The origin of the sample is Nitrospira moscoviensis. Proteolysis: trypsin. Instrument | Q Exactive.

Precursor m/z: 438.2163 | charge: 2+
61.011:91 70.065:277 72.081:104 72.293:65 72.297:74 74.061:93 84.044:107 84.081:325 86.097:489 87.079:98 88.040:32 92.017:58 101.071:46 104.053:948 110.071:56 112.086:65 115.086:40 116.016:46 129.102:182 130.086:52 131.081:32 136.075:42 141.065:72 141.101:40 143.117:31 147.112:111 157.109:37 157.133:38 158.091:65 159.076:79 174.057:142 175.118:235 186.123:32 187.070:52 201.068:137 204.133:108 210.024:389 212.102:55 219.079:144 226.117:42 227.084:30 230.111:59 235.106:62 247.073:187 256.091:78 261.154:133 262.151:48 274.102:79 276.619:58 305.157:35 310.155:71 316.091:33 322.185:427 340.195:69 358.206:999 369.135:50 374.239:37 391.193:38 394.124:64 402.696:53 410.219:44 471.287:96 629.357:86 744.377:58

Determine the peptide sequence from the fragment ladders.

Precursor at m/z 438.2163 and 2+, hence neutral mass 874.418 Da.

y ladder, read from the C-terminal end, beginning with water plus a proton (19.018):
y1 147.112: +128.094 = K
y2 204.133: +57.021 = G
y3 261.154: +57.021 = G
y4 358.206: +97.052 = P
y5 471.287: +113.081 = L/I
y7 629.357: +158.070 = a mass that would fit A + S, or G + T
y8 744.377: +115.020 = D
MH+ minus the last y ion: 131.05 = M

Sequence with mass gaps: MD[158.070 Da]LPGGK. Leu and Ile weigh the same, so both are written L.

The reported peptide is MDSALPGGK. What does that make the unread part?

158.070 = SA (calculated 158.069)
Calculated mass 874.422 Da; observed 874.418 Da.

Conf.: firm, 99%
What each peak is:
imm. P: 70.07
imm. K-NH3: 84.08
imm. L/I: 86.10
imm. D: 88.04
imm. M: 104.05
y1-H2O: 129.10
y1-NH3: 130.09
int. SA-CO: 131.08
int. SA-H2O: 141.07
y1: 147.11
int. SA: 159.08
y2-H2O: 186.12
y2: 204.13
int. PGG: 212.10
a2: 219.08
b2: 247.07
int. DSA-H2O: 256.09
y3: 261.15
int. DSA: 274.10
b3-H2O: 316.09
y4-H2O: 340.20
y4: 358.21
y5: 471.29
y7: 629.36
y8: 744.38